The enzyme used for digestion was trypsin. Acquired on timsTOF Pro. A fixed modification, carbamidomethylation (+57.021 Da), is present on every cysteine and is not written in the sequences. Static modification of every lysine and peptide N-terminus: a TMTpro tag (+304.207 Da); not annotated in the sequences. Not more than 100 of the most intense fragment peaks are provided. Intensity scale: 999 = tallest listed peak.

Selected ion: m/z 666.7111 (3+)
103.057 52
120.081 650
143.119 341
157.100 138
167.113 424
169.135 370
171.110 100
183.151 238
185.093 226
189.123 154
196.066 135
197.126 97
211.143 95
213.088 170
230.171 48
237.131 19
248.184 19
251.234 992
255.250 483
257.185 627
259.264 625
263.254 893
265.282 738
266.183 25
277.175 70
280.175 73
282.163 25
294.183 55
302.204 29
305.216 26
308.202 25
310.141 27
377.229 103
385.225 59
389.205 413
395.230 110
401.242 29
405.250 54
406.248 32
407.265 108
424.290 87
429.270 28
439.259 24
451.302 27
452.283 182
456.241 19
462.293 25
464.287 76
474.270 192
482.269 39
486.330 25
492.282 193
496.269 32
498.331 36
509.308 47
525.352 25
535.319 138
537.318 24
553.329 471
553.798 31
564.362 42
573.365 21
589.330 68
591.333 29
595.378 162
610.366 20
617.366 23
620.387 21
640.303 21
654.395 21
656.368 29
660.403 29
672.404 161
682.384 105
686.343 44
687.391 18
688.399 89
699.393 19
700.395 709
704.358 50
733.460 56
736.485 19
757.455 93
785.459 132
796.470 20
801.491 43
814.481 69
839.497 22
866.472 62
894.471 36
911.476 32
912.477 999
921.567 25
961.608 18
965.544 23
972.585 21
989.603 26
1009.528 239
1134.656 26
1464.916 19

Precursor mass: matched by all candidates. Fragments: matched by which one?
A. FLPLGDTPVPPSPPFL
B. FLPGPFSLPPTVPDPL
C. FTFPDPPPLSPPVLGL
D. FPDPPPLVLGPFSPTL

C
Count the b and y ions that match: 1 for A, 1 for B, 10 for C and 1 for D.

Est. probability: 99%
Peak annotations: {"189.123": "y2", "302.204": "y3", "498.331": "y5", "595.378": "y6", "989.603": "y10", "452.283": "b1", "553.329": "b2", "700.395": "b3", "912.477": "b5", "1009.528": "b6", "535.319": "b2-H2O", "682.384": "b3-H2O", "894.471": "b5-H2O", "424.290": "a1", "672.404": "a3", "294.183": "internal PPV", "310.141": "internal PDP", "395.230": "internal PPLS", "405.250": "internal PPPL", "407.265": "internal PPVL", "464.287": "internal PPVLG", "492.282": "internal PPPLS", "589.330": "internal PPPLSP", "120.081": "F immonium", "305.216": "whole tag"}